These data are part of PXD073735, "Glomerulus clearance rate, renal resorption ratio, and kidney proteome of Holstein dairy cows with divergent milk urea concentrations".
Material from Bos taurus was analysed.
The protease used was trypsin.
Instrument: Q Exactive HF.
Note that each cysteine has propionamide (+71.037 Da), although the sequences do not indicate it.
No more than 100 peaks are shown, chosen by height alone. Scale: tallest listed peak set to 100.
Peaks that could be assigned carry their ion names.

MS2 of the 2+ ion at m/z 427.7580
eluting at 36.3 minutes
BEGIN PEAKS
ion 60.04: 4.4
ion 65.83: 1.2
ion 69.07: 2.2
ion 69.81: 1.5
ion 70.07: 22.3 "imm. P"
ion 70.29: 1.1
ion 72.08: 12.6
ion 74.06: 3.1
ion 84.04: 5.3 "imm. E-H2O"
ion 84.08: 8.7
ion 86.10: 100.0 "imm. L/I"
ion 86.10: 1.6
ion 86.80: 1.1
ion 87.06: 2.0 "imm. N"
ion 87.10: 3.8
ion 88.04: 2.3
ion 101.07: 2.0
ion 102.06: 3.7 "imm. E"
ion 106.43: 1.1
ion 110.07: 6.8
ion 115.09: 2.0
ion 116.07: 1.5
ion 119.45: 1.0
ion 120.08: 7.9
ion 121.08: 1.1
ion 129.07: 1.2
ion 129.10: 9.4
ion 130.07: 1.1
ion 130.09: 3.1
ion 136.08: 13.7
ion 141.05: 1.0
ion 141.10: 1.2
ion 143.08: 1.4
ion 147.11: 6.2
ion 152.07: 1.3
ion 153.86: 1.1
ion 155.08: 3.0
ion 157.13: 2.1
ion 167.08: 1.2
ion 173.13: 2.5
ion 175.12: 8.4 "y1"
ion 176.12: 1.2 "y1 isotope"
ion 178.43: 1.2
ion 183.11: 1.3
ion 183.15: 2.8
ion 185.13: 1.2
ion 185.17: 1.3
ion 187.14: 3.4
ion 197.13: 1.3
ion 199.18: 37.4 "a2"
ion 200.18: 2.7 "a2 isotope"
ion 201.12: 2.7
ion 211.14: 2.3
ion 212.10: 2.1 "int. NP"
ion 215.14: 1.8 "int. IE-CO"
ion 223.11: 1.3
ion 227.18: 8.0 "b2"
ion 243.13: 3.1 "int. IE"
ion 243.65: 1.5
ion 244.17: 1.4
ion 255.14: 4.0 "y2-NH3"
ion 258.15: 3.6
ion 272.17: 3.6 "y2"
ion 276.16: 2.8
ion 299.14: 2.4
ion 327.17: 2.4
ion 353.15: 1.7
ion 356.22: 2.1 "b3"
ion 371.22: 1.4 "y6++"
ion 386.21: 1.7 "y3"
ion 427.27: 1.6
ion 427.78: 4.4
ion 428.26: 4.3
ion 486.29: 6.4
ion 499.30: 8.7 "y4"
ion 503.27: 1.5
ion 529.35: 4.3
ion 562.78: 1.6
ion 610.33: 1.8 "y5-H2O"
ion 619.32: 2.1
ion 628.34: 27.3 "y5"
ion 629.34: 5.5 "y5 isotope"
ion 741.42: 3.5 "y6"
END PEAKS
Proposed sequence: LIEINPR, very high, 99%
Elemental formula: C38H67N11O11
Calculated monoisotopic mass: 853.5022 Da
Mass error: -0.8 ppm
Share of listed intensity explained: 59%
Bonds covered: 6 of 6
Precursor neutral mass: 853.501 Da
Order not fixed by the main ion series: none